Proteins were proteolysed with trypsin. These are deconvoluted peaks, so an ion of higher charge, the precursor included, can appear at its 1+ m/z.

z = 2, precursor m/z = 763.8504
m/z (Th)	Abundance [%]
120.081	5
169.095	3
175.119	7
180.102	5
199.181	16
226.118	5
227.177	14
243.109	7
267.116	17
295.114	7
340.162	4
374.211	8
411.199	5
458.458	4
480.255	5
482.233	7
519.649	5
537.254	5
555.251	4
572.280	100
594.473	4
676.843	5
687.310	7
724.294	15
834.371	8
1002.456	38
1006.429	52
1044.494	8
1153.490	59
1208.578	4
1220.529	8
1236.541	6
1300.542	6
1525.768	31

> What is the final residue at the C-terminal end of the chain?
R, that is, arginine.

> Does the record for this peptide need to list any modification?
Yes. Modification list: oxidation on M3.

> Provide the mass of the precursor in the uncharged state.
The calculation (m/z − 1.00728) × 2 returns 1525.686 Da.

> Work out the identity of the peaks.
imm. F at 120.081; y_1 at 175.119; a_2 at 199.181; internal-PQ at 226.118; b_2 at 227.177; internal-M[Oxidation]F-CO at 267.116; internal-M[Oxidation]F at 295.114; b_3 at 374.211; y_5-NH3 at 555.251; y_5 at 572.280; y_6 at 687.310; y_7 at 834.371; y_9 at 1006.429; y_10 at 1153.490; b_11-NH3 at 1220.529; y_11 at 1300.542

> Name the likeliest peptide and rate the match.
LLM[Oxidation]FGDFDPQGDR
Match confidence: secure, 99%
Also possible: none

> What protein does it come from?
Low molecular weight phosphotyrosine protein phosphatase (LOC113501879, A0A7E5WE74, Trichoplusia ni), residues 111 to 123.